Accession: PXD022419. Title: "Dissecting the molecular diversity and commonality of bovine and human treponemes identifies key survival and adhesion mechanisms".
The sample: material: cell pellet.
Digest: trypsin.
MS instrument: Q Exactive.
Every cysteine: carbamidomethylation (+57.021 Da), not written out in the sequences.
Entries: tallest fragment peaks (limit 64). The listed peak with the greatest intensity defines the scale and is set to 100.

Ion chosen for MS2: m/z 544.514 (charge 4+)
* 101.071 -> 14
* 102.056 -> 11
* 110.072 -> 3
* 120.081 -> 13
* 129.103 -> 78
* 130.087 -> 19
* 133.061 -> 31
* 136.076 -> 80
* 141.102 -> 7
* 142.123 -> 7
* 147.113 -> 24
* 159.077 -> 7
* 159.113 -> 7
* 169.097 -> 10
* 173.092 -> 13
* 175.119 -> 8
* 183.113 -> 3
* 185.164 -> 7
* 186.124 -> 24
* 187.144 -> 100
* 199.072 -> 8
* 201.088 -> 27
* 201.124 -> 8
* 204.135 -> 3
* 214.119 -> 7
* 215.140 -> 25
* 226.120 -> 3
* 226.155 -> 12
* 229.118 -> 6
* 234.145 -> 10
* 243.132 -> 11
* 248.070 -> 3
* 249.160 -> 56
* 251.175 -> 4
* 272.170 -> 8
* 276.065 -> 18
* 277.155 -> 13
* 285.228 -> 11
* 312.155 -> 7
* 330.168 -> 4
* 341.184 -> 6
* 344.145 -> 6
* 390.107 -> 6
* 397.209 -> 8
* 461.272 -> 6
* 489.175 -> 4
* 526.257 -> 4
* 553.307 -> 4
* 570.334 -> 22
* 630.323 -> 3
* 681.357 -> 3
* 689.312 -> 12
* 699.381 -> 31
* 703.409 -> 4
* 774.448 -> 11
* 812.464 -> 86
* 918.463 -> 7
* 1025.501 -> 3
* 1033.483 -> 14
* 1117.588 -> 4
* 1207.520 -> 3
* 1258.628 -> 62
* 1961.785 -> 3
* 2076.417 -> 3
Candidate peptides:
1. DCNVIESVPKDTKYEYSK, 0.99
Modified residues: only the fixed ones | Explained intensity: 37% | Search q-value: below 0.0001 | Neutral mass: 2174.027 Da | Residues the ladder does not order: D1-C2, I5-V8, P9-K10, T12-K13
Peak annotations: [(147.113, "y1"), (234.145, "y2"), (397.209, "y3"), (526.257, "y4"), (689.312, "y5"), (918.463, "y7"), (1033.483, "y8"), (1258.628, "y10"), (276.065, "b2"), (390.107, "b3"), (489.175, "b4"), (129.103, "y1-18"), (130.087, "y1-17"), (248.070, "a2"), (312.155, "int. IES-18"), (330.168, "int. IES"), (341.184, "int. PKD"), (102.056, "immonium E"), (136.076, "immonium Y")]
Further peaks fit a co-eluting peptide: TIAEVEDVANKSNIK, 3+, precursor 544.29. Ions: b2 215.140, y4 461.272, y6 703.409, y7 774.448, y10 1117.588